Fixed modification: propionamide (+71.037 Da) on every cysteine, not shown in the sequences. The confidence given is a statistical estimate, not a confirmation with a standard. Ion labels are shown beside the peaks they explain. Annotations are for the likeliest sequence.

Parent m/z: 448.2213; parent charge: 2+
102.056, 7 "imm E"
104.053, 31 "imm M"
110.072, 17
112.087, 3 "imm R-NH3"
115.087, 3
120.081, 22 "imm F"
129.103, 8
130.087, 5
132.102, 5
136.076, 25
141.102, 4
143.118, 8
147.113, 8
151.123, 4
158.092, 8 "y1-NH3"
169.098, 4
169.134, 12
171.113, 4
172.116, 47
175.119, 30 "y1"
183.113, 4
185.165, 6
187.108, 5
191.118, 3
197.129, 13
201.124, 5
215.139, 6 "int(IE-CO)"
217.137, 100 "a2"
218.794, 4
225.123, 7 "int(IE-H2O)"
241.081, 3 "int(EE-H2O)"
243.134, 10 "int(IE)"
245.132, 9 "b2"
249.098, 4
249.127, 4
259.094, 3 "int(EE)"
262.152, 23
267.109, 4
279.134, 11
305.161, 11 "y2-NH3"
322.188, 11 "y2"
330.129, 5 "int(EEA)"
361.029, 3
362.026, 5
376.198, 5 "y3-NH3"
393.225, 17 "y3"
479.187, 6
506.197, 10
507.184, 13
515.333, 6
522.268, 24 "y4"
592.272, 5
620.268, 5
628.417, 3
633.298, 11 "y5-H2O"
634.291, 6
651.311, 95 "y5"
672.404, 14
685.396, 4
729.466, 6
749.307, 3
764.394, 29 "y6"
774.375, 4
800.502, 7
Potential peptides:
#1 MIEEAFR [confident]
Modified residues: none; Formula: C39H62N10O12S; Bond coverage: 6 of 6; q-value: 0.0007; Residues the ladder does not order: none

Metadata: Cleavage enzyme: trypsin. Run on Q Exactive.